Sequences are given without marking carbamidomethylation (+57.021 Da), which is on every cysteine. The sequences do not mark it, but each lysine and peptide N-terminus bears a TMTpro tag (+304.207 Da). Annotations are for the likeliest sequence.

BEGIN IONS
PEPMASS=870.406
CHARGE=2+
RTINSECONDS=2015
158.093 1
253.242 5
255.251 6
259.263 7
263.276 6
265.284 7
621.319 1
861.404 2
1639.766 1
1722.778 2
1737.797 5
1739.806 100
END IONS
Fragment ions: y1-NH3+ (158.093), b3+ (621.319), prec-H2O++ (861.404), prec+ (1739.806)
Rank 1: SNDSGIQQGSDDGR (prob. 0.60)

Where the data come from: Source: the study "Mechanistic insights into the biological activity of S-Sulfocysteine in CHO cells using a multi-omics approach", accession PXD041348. Source organism: Cricetulus griseus. Proteolysis was carried out with trypsin. For these measurements the instrument was timsTOF Pro.